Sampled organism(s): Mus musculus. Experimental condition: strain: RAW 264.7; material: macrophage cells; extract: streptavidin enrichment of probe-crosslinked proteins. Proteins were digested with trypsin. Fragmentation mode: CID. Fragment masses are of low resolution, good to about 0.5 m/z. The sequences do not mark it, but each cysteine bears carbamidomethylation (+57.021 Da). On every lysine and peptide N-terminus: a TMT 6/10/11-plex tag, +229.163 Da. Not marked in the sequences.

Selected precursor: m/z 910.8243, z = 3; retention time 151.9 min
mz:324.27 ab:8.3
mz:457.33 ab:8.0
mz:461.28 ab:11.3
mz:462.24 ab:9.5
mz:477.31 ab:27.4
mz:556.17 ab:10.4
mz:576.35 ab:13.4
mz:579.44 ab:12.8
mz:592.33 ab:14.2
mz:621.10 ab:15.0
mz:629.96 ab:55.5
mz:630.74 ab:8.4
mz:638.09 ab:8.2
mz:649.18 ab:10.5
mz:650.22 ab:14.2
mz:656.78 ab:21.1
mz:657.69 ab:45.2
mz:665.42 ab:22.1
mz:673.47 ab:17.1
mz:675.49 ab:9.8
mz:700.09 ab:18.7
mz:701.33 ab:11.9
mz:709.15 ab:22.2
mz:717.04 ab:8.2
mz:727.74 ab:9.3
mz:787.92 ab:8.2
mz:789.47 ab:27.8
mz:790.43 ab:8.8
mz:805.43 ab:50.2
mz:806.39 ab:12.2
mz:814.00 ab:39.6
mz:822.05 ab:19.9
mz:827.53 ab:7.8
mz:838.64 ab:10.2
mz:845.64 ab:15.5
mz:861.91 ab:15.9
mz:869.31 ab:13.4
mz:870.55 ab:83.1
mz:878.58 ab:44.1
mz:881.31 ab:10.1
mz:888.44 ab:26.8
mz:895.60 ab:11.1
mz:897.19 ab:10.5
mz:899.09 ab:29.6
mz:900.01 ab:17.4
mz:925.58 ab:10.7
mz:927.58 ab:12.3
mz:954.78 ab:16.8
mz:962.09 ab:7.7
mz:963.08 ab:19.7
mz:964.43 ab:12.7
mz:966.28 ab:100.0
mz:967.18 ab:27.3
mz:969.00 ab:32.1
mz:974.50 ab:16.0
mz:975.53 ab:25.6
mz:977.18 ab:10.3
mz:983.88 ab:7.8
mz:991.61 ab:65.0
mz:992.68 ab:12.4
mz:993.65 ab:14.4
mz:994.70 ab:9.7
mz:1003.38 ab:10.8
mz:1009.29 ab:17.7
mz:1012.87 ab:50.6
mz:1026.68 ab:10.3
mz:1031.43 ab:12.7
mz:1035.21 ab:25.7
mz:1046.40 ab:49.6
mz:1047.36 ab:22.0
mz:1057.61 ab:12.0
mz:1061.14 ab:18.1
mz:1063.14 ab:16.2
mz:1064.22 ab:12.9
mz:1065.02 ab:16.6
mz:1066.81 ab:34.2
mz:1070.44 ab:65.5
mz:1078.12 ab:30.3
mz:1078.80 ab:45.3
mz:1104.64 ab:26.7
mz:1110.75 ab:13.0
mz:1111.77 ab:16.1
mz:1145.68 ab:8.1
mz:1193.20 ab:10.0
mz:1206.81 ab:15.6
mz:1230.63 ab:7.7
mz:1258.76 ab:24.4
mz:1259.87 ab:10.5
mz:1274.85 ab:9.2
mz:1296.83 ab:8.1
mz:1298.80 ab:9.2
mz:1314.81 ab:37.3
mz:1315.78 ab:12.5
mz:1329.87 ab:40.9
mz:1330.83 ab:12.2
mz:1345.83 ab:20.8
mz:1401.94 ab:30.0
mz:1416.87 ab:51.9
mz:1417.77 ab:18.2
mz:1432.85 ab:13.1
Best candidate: unidentified
Precursor neutral mass: 2729.451 Da